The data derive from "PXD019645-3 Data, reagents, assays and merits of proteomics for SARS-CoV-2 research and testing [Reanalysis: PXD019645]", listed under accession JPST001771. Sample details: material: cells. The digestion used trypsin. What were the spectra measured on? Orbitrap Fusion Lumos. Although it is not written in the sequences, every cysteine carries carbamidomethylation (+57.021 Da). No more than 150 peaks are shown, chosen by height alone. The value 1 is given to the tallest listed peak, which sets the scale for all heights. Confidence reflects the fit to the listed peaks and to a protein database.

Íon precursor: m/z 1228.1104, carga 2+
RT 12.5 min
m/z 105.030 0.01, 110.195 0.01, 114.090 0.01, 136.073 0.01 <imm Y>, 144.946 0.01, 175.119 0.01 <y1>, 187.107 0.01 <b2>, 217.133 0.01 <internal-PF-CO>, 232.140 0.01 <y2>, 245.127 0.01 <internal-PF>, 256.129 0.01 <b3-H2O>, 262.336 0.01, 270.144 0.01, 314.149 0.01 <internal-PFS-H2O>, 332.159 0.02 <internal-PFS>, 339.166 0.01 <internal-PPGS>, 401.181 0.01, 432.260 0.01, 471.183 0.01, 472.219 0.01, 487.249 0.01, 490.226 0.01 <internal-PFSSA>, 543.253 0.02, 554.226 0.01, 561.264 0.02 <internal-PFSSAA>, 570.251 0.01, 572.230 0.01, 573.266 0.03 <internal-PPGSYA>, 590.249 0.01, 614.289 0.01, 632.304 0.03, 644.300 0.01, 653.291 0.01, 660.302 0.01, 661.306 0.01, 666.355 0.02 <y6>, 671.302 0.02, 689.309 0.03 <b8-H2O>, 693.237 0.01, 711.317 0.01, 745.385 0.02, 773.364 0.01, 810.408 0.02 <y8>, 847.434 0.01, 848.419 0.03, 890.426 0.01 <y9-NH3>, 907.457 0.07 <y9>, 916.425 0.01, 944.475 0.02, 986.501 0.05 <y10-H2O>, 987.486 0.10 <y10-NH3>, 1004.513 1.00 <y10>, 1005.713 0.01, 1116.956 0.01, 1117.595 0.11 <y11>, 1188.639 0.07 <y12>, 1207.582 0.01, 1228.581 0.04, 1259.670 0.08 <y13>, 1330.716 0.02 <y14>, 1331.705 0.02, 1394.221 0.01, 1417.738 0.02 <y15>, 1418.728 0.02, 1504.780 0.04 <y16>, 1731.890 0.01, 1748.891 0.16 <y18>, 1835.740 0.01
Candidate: VSSSSGTTPFSSAAALPPGSYASLGR - 0.99
Mods: none | Formula: C106H167N29O38 | Precursor mass error: +1.5 ppm | Explained intensity: 79% | Neutral mass: 2454.206 Da | Stretches of unproven order: V1-S2, S3-T8, P9-F10, G19-S20, Y21-L24